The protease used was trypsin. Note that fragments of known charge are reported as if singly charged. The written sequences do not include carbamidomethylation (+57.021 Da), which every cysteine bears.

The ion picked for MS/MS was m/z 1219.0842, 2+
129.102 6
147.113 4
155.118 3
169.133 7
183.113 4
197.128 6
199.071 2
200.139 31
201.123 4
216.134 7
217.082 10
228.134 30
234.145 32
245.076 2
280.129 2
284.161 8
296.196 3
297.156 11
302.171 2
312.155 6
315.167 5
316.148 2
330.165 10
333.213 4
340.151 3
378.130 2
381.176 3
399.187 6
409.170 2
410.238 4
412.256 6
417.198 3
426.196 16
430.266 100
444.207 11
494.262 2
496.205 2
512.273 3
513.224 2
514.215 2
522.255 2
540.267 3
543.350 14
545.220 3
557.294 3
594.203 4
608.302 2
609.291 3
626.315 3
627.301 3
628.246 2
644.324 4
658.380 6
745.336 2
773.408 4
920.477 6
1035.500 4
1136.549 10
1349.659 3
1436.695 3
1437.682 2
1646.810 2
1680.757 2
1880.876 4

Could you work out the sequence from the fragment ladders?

Neutral precursor mass: 2436.154 Da, from m/z 1219.0842 at charge 2+.

Reading from the C-terminal end, the y series starts at water plus a proton (19.018):
y1 147.113: +128.095 = K
y2 234.145: +87.032 = S
y3 333.213: +99.068 = V
y4 430.266: +97.053 = P
y5 543.350: +113.084 = L/I
y6 658.380: +115.030 = D
y7 773.408: +115.028 = D
y8 920.477: +147.069 = F
y9 1035.500: +115.023 = D
y10 1136.549: +101.049 = T
y12 1349.659: +213.110 = maybe G + R, or N + V; order not shown
y13 1436.695: +87.036 = S
y15 1680.757: +244.062 = maybe D + E; order not shown
y17 1880.876: +200.119 = maybe L/I + S, or T + V; order not shown
Gap from the last y ion to MH+: 556.29 = a gap (residues unknown)

b ladder from the N-terminus, baseline proton = 1.007:
b2 228.134: +227.127 = maybe A + R, or L/I + N, or Q + V; order not shown
b3 315.167: +87.033 = S
b4 444.207: +129.040 = E
b5 557.294: +113.087 = L/I
b6 644.324: +87.030 = S

From b 644.324, y 1680.757 and the neutral mass: 113.09 = L/I

Partial sequence: {227.127}SELSL{244.062}S{213.110}TDFDDLPVSK. Mass does not tell L from I, so L stands for either.

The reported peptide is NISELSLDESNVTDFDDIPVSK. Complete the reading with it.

NI weighs 227.127, for the gap of 227.127.
DE weighs 244.070, for the gap of 244.062.
NV weighs 213.111, for the gap of 213.110.
Peptide mass: 2436.154 Da (calculated).

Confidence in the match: confident
Ion assignments: y1 = 147.113, y2 = 234.145, y3 = 333.213, y4 = 430.266, y5 = 543.350, y6 = 658.380, y7 = 773.408, y8 = 920.477, y9 = 1035.500, y10 = 1136.549, y12 = 1349.659, y13 = 1436.695, y15 = 1680.757, y17 = 1880.876, b2 = 228.134, b3 = 315.167, b4 = 444.207, b5 = 557.294, b6 = 644.324, y1-H2O = 129.102, y2-H2O = 216.134, y4-H2O = 412.256, b3-H2O = 297.156, b4-H2O = 426.196, b5-NH3 = 540.267, b6-H2O = 626.315, b6-NH3 = 627.301, a2 = 200.139, int(PV-CO) = 169.133, int(IS-H2O) = 183.113, int(PV) = 197.128, int(SE-H2O) = 199.071, int(IS) = 201.123, int(SE) = 217.082, int(DE) = 245.076, int(PVS) = 284.161, int(ISE-H2O) = 312.155, int(SLD) = 316.148, int(ISE) = 330.165, int(DFD) = 378.130, int(SELS) = 417.198